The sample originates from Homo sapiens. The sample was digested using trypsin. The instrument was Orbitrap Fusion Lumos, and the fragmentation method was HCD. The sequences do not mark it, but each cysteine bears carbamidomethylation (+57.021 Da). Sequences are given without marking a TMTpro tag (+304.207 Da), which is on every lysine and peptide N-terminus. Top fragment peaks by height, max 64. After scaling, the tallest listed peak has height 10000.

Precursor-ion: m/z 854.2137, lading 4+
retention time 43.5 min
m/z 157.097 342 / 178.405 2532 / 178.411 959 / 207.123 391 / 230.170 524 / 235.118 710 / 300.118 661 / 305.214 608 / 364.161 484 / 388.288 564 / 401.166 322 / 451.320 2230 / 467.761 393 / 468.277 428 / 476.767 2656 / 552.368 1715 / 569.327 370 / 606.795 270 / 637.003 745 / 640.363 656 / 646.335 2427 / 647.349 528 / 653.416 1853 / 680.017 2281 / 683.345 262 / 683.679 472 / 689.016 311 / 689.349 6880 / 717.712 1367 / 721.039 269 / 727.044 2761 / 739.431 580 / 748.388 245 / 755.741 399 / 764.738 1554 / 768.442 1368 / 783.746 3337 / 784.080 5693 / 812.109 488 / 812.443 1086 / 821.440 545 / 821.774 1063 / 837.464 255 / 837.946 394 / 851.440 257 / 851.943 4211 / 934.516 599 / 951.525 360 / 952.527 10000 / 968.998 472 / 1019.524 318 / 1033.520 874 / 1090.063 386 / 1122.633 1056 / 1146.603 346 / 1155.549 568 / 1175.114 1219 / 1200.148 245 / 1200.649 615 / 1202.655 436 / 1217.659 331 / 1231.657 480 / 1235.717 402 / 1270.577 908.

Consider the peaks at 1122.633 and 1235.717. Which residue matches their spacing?
Taking the difference yields 113.084, in agreement with leucine or isoleucine (L/I), residue mass 113.084.

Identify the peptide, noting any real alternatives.
YTAVDGEDDKPHEILGIPSDTTK
Confidence: confident, 99%
Runners-up: none

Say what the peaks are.
207.123 (internal PH-CO), 235.118 (internal PH), 300.118 (internal PSD), 305.214 (intact tag), 364.161 (internal PHE), 401.166 (internal VDGE), 451.320 (y1), 467.761 (y6-H2O²⁺), 468.277 (b1), 476.767 (y6²⁺), 552.368 (y2), 569.327 (b2), 640.363 (b3), 646.335 (b12³⁺), 647.349 (internal PHEILG), 653.416 (y3), 689.349 (b13³⁺), 727.044 (b14³⁺), 739.431 (b4), 764.738 (b15³⁺), 768.442 (y4), 783.746 (b16³⁺), 784.080 (b16³⁺ 13C), 821.440 (b17³⁺), 821.774 (b17³⁺ 13C), 837.464 (y5-H2O), 851.943 (b10²⁺), 934.516 (y6-H2O), 952.527 (y6), 968.998 (b12²⁺), 1033.520 (b13²⁺), 1090.063 (b14²⁺), 1122.633 (y8), 1146.603 (b15²⁺), 1155.549 (b8), 1175.114 (b16²⁺), 1231.657 (b17²⁺), 1235.717 (y9), 1270.577 (b9)

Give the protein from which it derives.
Receptor-type tyrosine-protein phosphatase delta (PTPRD, P23468), residues 649 to 671.